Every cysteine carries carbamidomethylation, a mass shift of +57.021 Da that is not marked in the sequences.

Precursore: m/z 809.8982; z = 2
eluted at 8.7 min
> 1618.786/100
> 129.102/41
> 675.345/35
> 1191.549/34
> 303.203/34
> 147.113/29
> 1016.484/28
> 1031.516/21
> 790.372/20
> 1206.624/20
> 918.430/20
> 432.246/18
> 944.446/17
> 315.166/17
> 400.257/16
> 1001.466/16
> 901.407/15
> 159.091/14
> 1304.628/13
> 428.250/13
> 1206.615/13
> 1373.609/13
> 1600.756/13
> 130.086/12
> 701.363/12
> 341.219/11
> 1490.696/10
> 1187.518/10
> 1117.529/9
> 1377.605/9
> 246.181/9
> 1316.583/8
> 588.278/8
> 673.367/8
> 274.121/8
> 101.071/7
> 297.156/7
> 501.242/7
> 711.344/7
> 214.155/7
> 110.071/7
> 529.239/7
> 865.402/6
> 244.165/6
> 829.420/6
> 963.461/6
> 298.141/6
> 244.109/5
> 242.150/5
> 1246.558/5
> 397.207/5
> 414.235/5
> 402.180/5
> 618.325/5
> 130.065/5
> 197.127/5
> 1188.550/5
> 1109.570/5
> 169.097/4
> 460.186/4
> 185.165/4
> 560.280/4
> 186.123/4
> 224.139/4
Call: KGEICIQDGWEGVK, firm
Modifications: only the fixed ones
Monoisotopic mass: 1617.7821 Da
Mass error: -0.2 ppm
Share of listed intensity explained: 77%
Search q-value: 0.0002
Observed mass: 1617.782 Da
Order taken from the database: none
Explained peaks: 101.071 [immonium Q], 129.102 [y1-H2O], 130.086 [y1-NH3], 147.113 [y1], 159.091 [immonium W], 169.097 [b2-NH3], 186.123 [b2], 214.155 [internal IQ-CO], 242.150 [internal IQ], 244.109 [internal GW], 246.181 [y2], 274.121 [internal IC], 297.156 [b3-H2O], 298.141 [b3-NH3], 303.203 [y3], 315.166 [b3], 400.257 [a4], 402.180 [internal CIQ], 414.235 [y4-H2O], 428.250 [b4], 432.246 [y4], 460.186 [internal GEIC], 501.242 [b9²⁺], 588.278 [b5], 618.325 [y5], 673.367 [a6], 675.345 [y6], 701.363 [b6], 790.372 [y7], 829.420 [b7], 901.407 [y8-NH3], 918.430 [y8], 944.446 [b8], 1001.466 [b9], 1031.516 [y9], 1191.549 [y10], 1304.628 [y11], 1316.583 [b11], 1373.609 [b12], 1490.696 [y13], 1618.786 [precursor]

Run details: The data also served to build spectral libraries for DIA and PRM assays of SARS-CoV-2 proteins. Protease: trypsin. The instrument in this experiment was Orbitrap Fusion Lumos.